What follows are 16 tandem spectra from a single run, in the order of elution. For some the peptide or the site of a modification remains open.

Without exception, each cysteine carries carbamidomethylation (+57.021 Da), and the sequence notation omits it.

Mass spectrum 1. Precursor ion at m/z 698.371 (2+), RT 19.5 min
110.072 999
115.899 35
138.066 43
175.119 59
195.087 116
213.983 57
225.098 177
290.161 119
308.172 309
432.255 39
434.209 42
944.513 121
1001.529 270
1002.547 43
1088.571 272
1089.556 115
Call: LGHSGPTVSQTVGR (high)
Intensity explained: 90%
Bond coverage: 5 of 13
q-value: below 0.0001
What each peak is:
mz,ion
175.119,y1
432.255,y4
944.513,y9
1001.529,y10
1088.571,y11
308.172,b3
290.161,b3-H2O
434.209,b5-H2O
195.087,int. GH
225.098,int. HS
110.072,imm H

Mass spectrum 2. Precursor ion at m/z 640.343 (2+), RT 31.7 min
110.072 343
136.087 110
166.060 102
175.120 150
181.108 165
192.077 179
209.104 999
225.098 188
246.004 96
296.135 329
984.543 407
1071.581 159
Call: AHSPEGLAQTLR (high)
Intensity explained: 85%
Bond coverage: 3 of 11
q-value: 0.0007
What each peak is:
mz,ion
175.120,y1
984.543,y9
1071.581,y10
209.104,b2
296.135,b3
181.108,a2
225.098,int. HS
110.072,imm H

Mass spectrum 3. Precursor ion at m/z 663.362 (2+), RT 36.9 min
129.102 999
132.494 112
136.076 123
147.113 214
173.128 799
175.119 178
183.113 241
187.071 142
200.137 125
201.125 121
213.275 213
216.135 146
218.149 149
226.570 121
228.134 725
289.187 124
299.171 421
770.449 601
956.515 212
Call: LNAAGEPIQGTVR (high)
Intensity explained: 39%
Bond coverage: 5 of 12
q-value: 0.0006
What each peak is:
mz,ion
175.119,y1
770.449,y7
956.515,y9
228.134,b2
299.171,b3
200.137,a2

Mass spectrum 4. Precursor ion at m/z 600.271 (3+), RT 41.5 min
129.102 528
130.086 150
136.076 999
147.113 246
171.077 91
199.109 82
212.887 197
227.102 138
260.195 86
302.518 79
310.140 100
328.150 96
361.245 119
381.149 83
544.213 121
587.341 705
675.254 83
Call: MGADHYYATSDPETLK (high)
Intensity explained: 88%
Bond coverage: 5 of 15
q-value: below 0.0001
What each peak is:
mz,ion
147.113,y1
260.195,y2
361.245,y3
587.341,y5
675.254,b6
129.102,y1-H2O
130.086,y1-NH3
199.109,int. PE-CO
227.102,int. PE
310.140,int. PET-H2O
328.150,int. PET
381.149,int. GADH
136.076,imm Y

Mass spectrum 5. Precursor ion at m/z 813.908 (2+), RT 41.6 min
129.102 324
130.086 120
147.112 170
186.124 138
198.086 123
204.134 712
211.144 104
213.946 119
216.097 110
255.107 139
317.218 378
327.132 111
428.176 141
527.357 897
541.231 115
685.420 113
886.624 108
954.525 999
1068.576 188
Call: GGTGSQANPGDGTPLLGK (high)
Intensity explained: 96%
Bond coverage: 8 of 17
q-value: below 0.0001
What each peak is:
mz,ion
147.112,y1
204.134,y2
317.218,y3
527.357,y5
685.420,y7
954.525,y10
1068.576,y11
216.097,b3
129.102,y1-H2O
130.086,y1-NH3
186.124,y2-H2O
198.086,b3-H2O
255.107,b4-H2O
541.231,b7-H2O
211.144,int. PL
327.132,int. PGDG
428.176,int. PGDGT

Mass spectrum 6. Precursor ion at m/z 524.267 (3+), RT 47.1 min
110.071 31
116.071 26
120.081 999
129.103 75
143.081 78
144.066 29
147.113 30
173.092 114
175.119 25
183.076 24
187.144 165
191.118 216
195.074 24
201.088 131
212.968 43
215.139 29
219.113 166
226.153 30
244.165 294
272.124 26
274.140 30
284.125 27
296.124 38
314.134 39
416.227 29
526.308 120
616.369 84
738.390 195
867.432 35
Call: FAAEATIEPDHITR (high)
Intensity explained: 75%
Bond coverage: 5 of 13
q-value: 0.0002
What each peak is:
mz,ion
175.119,y1
526.308,y4
738.390,y6
867.432,y7
219.113,b2
191.118,a2
143.081,int. AA
173.092,int. AT
183.076,int. AE-H2O
187.144,int. TI-CO
201.088,int. AE
215.139,int. TI
272.124,int. AAE
110.071,imm H
120.081,imm F

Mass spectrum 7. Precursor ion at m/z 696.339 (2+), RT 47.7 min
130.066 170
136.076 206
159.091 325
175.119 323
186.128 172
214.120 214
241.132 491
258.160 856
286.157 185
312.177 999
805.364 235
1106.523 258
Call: WVTTVSGSFDHR (high)
Intensity explained: 72%
Bond coverage: 4 of 11
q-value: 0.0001
What each peak is:
mz,ion
175.119,y1
312.177,y2
805.364,y7
1106.523,y10
286.157,b2
258.160,a2
159.091,imm W

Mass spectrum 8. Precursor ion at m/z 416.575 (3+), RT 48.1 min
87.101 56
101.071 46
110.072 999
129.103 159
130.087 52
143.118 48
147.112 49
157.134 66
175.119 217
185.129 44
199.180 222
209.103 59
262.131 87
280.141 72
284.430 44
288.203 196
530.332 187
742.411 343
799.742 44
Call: ILAAHPDIEIR (high)
Intensity explained: 80%
Bond coverage: 4 of 10
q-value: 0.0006
What each peak is:
mz,ion
175.119,y1
288.203,y2
530.332,y4
742.411,y6
199.180,a2
157.134,int. LA-CO
185.129,int. LA
209.103,int. AH
280.141,int. AAH
110.072,imm H

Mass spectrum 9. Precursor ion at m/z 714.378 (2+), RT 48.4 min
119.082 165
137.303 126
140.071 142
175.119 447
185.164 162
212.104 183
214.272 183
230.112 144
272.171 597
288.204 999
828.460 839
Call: QTEIQPGATVDIR (high)
Intensity explained: 66%
Bond coverage: 4 of 12
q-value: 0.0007
What each peak is:
mz,ion
175.119,y1
288.204,y2
828.460,y8
230.112,b2
212.104,b2-H2O

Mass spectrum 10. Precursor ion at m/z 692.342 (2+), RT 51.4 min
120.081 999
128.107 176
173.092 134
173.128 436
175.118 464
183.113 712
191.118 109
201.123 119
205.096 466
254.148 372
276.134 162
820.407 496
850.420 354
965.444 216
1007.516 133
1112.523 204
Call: VTAFDGTTTLSDR (very high)
Intensity explained: 75%
Bond coverage: 6 of 12
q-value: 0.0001
What each peak is:
mz,ion
175.118,y1
850.420,y8
965.444,y9
1112.523,y10
201.123,b2
1007.516,b10
183.113,b2-H2O
254.148,b3-H2O
173.128,a2
173.092,int. TA
120.081,imm F

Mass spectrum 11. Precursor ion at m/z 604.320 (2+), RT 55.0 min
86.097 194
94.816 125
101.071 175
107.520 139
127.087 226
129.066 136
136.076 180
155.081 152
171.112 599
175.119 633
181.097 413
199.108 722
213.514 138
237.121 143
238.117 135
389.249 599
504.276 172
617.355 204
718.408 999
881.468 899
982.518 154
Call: AGPTYTIDTLR (very high)
Intensity explained: 90%
Bond coverage: 8 of 10
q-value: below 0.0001
What each peak is:
mz,ion
175.119,y1
389.249,y3
504.276,y4
617.355,y5
718.408,y6
881.468,y7
982.518,y8
129.066,b2
101.071,a2
127.087,int. GP-CO
155.081,int. GP
171.112,int. PT-CO
181.097,int. PT-H2O
199.108,int. PT
86.097,imm L/I
136.076,imm Y

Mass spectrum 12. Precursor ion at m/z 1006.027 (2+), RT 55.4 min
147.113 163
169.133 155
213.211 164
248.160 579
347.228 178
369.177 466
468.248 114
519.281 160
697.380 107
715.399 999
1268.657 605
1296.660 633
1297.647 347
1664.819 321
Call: GQDVRDTGGPITVPVGDVTK (low); else GQEVRDTGGPISVPVGDVTK (low)
The fragments do not clearly separate these candidates.
What each peak is under the best match:
mz,ion
147.113,y1
248.160,y2
347.228,y3
519.281,y5
715.399,y7
1296.660,b13
1664.819,b17
697.380,y7-H2O
1268.657,a13
369.177,int. PVGD
468.248,int. PVGDV

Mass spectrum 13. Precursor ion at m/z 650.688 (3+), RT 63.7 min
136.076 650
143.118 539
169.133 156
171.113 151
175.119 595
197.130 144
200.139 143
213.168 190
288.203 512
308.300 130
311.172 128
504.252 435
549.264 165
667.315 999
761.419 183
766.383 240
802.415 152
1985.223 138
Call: LVKGYEAPVNLVYSAGNR (high)
Intensity explained: 62%
Bond coverage: 5 of 17
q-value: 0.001
What each peak is:
mz,ion
175.119,y1
504.252,y5
667.315,y6
766.383,y7
761.419,b7
169.133,int. PV-CO
197.130,int. PV
311.172,int. PVN
136.076,imm Y

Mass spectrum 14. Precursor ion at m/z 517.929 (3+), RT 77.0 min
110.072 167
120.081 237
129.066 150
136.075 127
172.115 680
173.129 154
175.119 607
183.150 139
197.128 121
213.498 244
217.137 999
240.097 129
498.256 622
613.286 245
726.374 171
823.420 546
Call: MLQQLDPLDHWR (high)
Intensity explained: 63%
Bond coverage: 5 of 11
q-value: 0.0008
What each peak is:
mz,ion
175.119,y1
498.256,y3
613.286,y4
726.374,y5
823.420,y6
217.137,a2
110.072,imm H

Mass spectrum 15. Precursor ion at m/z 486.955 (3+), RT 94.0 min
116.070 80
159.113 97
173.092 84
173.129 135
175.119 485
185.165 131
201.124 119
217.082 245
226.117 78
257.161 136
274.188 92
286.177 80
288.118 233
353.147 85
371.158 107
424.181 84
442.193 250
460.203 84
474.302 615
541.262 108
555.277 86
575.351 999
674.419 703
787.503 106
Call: VSEATALIVTSLVR (high)
Intensity explained: 81%
Bond coverage: 6 of 13
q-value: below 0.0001
What each peak is:
mz,ion
175.119,y1
274.188,y2
474.302,y4
575.351,y5
674.419,y6
787.503,y7
257.161,y2-NH3
541.262,b6-H2O
159.113,a2
173.092,int. AT
173.129,int. VT-CO
201.124,int. VT
217.082,int. SE
286.177,int. TAL
288.118,int. SEA

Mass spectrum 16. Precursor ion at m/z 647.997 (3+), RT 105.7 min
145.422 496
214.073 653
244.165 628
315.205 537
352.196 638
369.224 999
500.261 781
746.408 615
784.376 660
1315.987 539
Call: VPTDEEIQAAAAVFMPPR (low)
What each peak is:
mz,ion
369.224,y3
500.261,y4
746.408,y6
784.376,b7
352.196,y3-NH3

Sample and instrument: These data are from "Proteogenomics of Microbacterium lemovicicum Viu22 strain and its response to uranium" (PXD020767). The sample is from Microbacterium sp. LEw-1055. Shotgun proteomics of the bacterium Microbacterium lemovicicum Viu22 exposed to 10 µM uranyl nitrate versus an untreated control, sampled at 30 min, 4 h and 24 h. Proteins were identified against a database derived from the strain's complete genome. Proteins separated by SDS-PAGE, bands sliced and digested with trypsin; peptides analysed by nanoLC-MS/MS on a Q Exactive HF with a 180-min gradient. The peptides result from digestion with trypsin. Data acquired on Q Exactive HF.